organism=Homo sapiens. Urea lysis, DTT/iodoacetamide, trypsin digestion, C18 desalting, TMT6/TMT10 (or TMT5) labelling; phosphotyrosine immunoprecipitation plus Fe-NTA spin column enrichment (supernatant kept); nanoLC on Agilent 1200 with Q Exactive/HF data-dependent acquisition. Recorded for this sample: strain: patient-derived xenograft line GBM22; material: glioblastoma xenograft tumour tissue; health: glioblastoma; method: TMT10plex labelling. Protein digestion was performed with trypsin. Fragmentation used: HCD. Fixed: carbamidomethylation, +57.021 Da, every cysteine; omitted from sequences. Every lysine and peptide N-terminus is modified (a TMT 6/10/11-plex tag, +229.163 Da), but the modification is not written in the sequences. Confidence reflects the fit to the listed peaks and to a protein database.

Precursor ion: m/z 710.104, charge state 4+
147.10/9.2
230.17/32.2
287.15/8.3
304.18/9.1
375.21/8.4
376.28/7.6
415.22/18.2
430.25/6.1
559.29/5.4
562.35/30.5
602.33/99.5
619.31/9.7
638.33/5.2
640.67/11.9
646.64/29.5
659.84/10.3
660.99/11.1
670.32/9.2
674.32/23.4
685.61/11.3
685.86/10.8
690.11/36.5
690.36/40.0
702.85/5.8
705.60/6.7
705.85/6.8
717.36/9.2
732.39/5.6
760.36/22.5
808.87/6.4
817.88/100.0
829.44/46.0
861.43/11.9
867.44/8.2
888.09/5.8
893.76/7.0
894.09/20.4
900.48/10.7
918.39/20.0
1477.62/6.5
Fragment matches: {"376.28": "y1 +K", "619.31": "y2 +Y[+79.9663]", "732.39": "y3 +L", "829.44": "y4 +P", "415.22": "y4²⁺", "900.48": "y5 +A", "602.33": "y7²⁺ +FR", "659.84": "y8²⁺ +D", "717.36": "y9²⁺ +D", "640.67": "y11³⁺ +KE", "430.25": "b2 +AE", "559.29": "b3 +E", "674.32": "b4 +D", "918.39": "b6 +ED", "638.33": "b7²⁺ +K", "702.85": "b8²⁺ +E", "760.36": "b9²⁺ +D", "817.88": "b10²⁺ +D", "646.64": "b12³⁺ +FR", "670.32": "b13³⁺ +A", "808.87": "b10-H2O²⁺", "685.61": "precursor-H3PO4⁴⁺", "705.60": "precursor-H2O⁴⁺", "705.85": "precursor-NH3⁴⁺", "304.18": "int FR", "375.21": "int FRA", "230.17": "cleaved tag", "685.86": "precursor-H3PO4⁴⁺ 13C"}
Proposed peptide: AEEDEDKEDDFRAPLY[+79.9663]K, 0.99
PTMs: phosphorylation on Y16 | Chemical formula: C113[13C]12H193N25[15N]3O44P | Calculated mass: 2836.3777 Da | Matched intensity: 74% | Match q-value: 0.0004 | Organism: Homo sapiens